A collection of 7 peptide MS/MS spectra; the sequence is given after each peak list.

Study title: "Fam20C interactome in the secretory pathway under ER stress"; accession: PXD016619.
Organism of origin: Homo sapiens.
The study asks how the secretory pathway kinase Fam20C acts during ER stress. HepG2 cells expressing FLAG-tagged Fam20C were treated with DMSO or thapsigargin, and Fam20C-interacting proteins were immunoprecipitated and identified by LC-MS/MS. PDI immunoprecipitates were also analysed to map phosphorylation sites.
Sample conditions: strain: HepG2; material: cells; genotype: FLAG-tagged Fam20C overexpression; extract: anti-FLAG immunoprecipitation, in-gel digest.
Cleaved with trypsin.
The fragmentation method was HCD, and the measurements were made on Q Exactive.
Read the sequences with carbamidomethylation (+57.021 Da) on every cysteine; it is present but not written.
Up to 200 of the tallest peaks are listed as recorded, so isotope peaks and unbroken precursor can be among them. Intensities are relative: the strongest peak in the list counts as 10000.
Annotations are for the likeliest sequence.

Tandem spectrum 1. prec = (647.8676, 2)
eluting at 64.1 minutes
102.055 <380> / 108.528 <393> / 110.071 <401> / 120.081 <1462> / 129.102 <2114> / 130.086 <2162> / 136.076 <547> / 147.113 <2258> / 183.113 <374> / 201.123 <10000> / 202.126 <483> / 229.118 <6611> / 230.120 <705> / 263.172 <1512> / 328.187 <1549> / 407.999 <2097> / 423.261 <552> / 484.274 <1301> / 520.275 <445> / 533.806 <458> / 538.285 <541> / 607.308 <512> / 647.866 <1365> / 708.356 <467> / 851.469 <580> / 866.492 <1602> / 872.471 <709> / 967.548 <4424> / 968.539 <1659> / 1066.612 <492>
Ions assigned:
  201.123 a2
  229.118 b2
  967.548 y8
  147.113 y1
  130.086 y1-NH3
  129.102 y1-H2O
  866.492 y7
  328.187 b3
  647.866 precursor^2+
  484.274 y8^2+
  872.471 b8
  230.120 b2 13C
  423.261 y3
  136.076 imm Y
  538.285 y4
  1066.612 y9
  202.126 a2 13C
  533.806 y9^2+
  520.275 y4-H2O
Best match: DLVTSLKDYIK [0.99]
Molecular formula: C59H99N13O19 | Bonds covered: 6 of 10 | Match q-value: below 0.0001 | Protein match: Prolyl 4-hydroxylase subunit alpha-1 (P4HA1, P13674)

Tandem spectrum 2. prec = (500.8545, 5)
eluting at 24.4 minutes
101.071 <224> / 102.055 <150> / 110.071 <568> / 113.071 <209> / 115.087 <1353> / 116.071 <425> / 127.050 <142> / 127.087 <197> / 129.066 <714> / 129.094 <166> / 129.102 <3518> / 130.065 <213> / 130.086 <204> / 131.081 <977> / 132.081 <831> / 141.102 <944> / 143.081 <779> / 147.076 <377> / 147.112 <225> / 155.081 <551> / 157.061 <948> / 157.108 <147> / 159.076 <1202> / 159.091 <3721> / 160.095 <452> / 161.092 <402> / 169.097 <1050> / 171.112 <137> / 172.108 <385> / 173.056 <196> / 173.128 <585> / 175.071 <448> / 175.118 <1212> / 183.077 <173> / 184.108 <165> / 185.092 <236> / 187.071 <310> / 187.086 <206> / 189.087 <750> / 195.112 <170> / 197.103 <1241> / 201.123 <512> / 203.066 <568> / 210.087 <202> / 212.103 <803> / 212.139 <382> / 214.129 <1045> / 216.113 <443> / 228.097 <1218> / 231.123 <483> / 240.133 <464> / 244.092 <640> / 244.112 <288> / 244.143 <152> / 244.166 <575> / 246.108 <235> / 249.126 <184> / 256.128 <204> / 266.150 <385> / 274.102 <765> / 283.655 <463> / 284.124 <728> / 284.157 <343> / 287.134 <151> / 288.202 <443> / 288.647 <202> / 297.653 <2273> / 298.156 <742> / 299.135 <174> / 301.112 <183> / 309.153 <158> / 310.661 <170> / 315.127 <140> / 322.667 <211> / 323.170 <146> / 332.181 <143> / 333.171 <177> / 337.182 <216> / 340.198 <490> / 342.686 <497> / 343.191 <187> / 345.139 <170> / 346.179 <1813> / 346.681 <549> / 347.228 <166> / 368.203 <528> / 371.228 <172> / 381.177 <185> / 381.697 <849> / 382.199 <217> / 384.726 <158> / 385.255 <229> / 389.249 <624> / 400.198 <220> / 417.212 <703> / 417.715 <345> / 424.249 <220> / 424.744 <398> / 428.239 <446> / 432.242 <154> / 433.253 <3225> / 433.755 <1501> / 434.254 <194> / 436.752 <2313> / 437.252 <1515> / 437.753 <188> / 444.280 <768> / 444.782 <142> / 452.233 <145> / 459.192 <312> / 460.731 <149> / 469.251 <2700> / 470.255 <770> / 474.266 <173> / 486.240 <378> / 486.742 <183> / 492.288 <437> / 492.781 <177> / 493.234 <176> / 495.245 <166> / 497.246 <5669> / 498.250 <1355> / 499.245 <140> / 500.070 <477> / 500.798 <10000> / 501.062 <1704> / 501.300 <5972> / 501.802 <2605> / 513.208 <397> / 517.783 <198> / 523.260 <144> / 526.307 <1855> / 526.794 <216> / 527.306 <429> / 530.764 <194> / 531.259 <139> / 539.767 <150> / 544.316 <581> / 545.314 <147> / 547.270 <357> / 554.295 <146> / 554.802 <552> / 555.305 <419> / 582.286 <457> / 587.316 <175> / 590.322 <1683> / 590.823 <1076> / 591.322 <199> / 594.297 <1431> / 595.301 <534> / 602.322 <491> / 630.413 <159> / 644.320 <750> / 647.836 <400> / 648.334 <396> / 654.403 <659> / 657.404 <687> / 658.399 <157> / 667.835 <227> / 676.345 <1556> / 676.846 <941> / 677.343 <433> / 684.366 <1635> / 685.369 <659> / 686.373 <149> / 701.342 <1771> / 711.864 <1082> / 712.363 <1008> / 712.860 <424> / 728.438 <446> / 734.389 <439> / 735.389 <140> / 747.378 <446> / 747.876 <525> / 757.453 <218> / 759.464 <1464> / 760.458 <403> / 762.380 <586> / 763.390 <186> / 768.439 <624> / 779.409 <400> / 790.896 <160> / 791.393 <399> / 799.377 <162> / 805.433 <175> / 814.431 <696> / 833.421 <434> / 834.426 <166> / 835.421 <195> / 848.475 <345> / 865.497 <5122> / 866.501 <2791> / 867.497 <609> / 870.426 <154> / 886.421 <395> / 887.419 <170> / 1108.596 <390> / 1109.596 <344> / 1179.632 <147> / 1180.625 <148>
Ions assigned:
  497.246 b5
  865.497 y7
  159.091 imm W
  433.253 y7^2+
  866.501 y7 13C
  469.251 a5
  297.653 b6^2+
  526.307 y4
  346.179 b7^2+
  590.322 y10^2+
  676.345 y12^2+
  433.755 y7^2+ 13C
  594.297 b6
  498.250 b5 13C
  115.087 int. AA-CO
  197.103 b2-NH3
  228.097 int. ASS-H2O
  175.118 y1
  159.076 int. AS
  711.864 y13^2+
  590.823 y10^2+ 13C
  169.097 int. PA
  214.129 b2
  712.363 y13^2+ 13C
  131.081 int. AS-CO
  157.061 int. SS-H2O
  141.102 int. PA-CO
  676.846 y12^2+ 13C
  381.697 b8^2+
  212.103 int. PN
  143.081 int. AA
  470.255 a5 13C
  298.156 b6^2+ 13C
  284.124 int. PGE
  129.066 int. AG
  417.212 b9^2+
  654.403 y5
  244.092 int. AGD
  389.249 y3
  768.439 y6
  867.497 y7 13C2
  762.380 b8
  110.071 imm H
  554.802 y9^2+
  155.081 int. PG
  346.681 b7^2+ 13C
  595.301 b6 13C
  368.203 b4
  747.876 y14^2+ 13C
  340.198 int. PNK
  240.133 int. PAA
  160.095 imm W 13C
  175.071 int. SS
  747.378 y14^2+
  288.202 y2
  734.389 a8
  833.421 b9
  677.343 y12^2+ 13C2
  527.306 y4 13C
  712.860 y13^2+ 13C2
  555.305 y9^2+ 13C
  647.836 y11^2+
  424.744 y7-NH3^2+
  648.334 y11^2+ 13C
  1108.596 y9
  266.150 int. PPA
  147.076 int. SS-CO
  417.715 b9^2+ 13C
  848.475 y7-NH3
  1109.596 y9 13C
  187.071 int. GE
  246.108 int. ASS
  667.835 y12-NH3^2+
  101.071 int. AG-CO
  424.249 y7-H2O^2+
  382.199 b8^2+ 13C
  288.647 b6-H2O^2+
  591.322 y10^2+ 13C2
  517.783 y8-NH3^2+
  127.087 int. PG-CO
  173.056 int. GD
  434.254 y7^2+ 13C2
  530.764 b12-H2O^2+
  763.390 b8 13C
  381.177 int. PGEP
  249.126 b5^2+
  301.112 int. GDAG
  805.433 a9
  195.112 int. PP
  834.426 b9 13C
  495.245 b11-H2O^2+
  184.108 int. PN-CO
  790.896 y15^2+
  384.726 y6^2+
  287.134 int. SAAG
  102.055 imm E
  539.767 b12^2+
  460.731 b10^2+
  1180.625 y10 13C
  157.108 y1-H2O
  1179.632 y10
  315.127 int. AAGD
  735.389 a8 13C
Best match: GRPGEPPAASSAAGDAGWPNKHTLR [0.99]
Molecular formula: C107H166N36O34 | Bonds covered: 21 of 24 | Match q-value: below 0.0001 | Protein match: Extracellular serine/threonine protein kinase FAM20C (FAM20C, Q8IXL6)

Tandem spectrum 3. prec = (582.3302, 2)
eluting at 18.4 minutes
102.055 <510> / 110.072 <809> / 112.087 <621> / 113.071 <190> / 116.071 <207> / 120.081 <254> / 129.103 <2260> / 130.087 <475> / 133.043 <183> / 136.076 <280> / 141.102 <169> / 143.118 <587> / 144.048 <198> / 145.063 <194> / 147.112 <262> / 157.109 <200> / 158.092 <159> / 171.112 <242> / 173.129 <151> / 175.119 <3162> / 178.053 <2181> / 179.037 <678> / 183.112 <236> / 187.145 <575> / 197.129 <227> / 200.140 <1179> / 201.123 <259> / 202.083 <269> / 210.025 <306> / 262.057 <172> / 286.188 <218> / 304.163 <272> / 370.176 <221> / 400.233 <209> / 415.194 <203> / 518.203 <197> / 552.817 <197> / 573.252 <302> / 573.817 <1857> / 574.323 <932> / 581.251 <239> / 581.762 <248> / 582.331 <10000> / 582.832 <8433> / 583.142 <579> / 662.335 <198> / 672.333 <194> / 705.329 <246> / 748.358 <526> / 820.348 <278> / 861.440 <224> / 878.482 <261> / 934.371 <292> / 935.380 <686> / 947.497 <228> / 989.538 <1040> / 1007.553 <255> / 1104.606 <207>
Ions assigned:
  582.331 precursor^2+
  582.832 precursor^2+ 13C
  175.119 y1
  573.817 precursor-NH3^2+
  989.538 b8
  574.323 precursor-NH3^2+ 13C
  112.087 imm R-NH3
  748.358 b6
  102.055 imm E
  1007.553 y8
  120.081 imm F
  861.440 b7
  286.188 y2-NH3
  415.194 b3
  157.109 y1-H2O
  158.092 y1-NH3
Best match: REEFVSIKR [0.95]
Molecular formula: C51H86N16O15 | Bonds covered: 5 of 8 | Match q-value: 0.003 | Protein match: Protein regulator of cytokinesis 1 (PRC1, O43663)

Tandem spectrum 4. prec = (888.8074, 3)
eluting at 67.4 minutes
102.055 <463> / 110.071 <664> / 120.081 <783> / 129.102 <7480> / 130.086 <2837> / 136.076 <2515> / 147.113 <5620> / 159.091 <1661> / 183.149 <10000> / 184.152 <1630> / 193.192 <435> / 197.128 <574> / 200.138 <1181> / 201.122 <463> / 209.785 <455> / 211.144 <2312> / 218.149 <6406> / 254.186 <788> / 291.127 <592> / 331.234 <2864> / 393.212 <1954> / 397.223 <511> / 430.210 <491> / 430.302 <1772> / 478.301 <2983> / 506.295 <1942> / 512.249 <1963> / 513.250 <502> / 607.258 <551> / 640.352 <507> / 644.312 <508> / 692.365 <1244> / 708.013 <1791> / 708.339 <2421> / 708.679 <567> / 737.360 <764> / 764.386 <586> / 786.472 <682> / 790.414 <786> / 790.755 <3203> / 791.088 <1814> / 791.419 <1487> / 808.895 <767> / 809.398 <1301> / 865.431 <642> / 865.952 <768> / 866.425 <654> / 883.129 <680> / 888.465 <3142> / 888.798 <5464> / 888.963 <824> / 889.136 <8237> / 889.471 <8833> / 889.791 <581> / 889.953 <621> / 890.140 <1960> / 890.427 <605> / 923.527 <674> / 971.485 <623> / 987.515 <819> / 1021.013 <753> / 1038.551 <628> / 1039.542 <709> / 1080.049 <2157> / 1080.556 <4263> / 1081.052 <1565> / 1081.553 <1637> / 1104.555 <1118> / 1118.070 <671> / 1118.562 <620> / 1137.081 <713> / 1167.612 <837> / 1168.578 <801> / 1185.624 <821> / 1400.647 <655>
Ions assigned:
  183.149 int. PI-CO
  889.471 precursor^3+ 13C2
  889.136 precursor^3+ 13C
  129.102 y1-H2O
  218.149 y2
  147.113 y1
  888.798 precursor^3+
  1080.556 y18^2+ 13C
  478.301 a5
  331.234 y3
  130.086 y1-NH3
  136.076 imm Y
  211.144 int. PI
  1080.049 y18^2+
  512.249 int. PIWD
  393.212 b4
  506.295 b5
  430.302 y4
  159.091 imm W
  1081.553 y18^2+ 13C3
  184.152 int. PI-CO 13C
  1081.052 y18^2+ 13C2
  692.365 b6
  200.138 y2-H2O
  786.472 y7
  883.129 precursor-NH3^3+
  923.527 y8
  1118.070 b19^2+
  110.071 imm H
  1038.551 y9
  197.128 a2
  397.223 int. PIW
  513.250 int. PIWD 13C
  430.210 int. WDK
  102.055 imm E
  201.122 y2-NH3
Best match: [-17.0265]-QLAPIWDKLGETYKDHENIVIAK [0.90]
Molecular formula: C123H190N30O36 | Bonds covered: 10 of 22 | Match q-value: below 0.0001 | Protein match: Protein disulfide-isomerase (P4HB, P07237)

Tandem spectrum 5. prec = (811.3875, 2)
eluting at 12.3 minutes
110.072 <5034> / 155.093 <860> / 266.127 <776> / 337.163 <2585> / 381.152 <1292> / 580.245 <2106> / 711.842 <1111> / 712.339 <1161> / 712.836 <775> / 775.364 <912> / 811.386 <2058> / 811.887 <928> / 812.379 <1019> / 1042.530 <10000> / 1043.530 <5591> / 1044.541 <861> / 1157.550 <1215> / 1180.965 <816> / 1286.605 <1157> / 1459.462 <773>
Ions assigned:
  1042.530 y11
  1043.530 y11 13C
  110.072 imm H
  337.163 b3
  580.245 b5
  811.386 precursor^2+
  381.152 int. HQD
  1157.550 y12
  712.339 y14^2+ 13C
  711.842 y14^2+
  811.887 precursor^2+ 13C
  775.364 y8
  1044.541 y11 13C2
  266.127 int. QH
  712.836 y14^2+ 13C2
Best match: AQHQDPGLGGTQEGAR [0.90]
Molecular formula: C65H104N24O25 | Bonds covered: 5 of 15 | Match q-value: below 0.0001 | Protein match: DnaJ homolog subfamily B member 2 (DNAJB2, P25686)

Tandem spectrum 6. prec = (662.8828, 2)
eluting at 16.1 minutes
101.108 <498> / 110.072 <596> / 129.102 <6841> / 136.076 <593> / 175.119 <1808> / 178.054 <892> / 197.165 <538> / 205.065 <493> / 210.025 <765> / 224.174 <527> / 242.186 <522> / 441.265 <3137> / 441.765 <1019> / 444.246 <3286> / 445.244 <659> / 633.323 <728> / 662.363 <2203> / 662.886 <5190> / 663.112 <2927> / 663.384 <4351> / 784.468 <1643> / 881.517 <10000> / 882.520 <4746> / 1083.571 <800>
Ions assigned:
  881.517 y8
  662.886 precursor^2+
  882.520 y8 13C
  663.384 precursor^2+ 13C
  444.246 b4
  441.265 y8^2+
  175.119 y1
  784.468 y7
  441.765 y8^2+ 13C
  1083.571 y10
  224.174 b2-H2O
  242.186 b2
  101.108 a1
Best match: KLSDPPKAEAIR [0.90]
Molecular formula: C58H101N17O18 | Bonds covered: 4 of 11 | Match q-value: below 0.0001 | Protein match: N-lysine methyltransferase SMYD2 (SMYD2, Q9NRG4)

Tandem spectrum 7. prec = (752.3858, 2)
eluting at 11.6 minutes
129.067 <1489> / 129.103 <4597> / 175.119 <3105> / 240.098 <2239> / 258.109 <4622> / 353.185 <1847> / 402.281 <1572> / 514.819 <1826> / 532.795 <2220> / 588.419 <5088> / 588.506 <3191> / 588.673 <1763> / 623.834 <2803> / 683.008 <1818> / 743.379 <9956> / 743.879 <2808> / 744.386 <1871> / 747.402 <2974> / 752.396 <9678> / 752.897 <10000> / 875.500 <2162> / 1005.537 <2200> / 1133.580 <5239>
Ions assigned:
  743.379 precursor-H2O^2+
  1133.580 y9
  258.109 b2
  175.119 y1
  747.402 y6
  743.879 precursor-H2O^2+ 13C
  623.834 y10^2+
  240.098 b2-H2O
  875.500 y7
  744.386 precursor-H2O^2+ 13C2
  353.185 b3-H2O
  402.281 y3
Best match: EQLEEKESEVKR [0.99]
Molecular formula: C62H106N18O25 | Bonds covered: 6 of 11 | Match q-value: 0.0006 | Protein match: Liprin-beta-1 (PPFIBP1, Q86W92)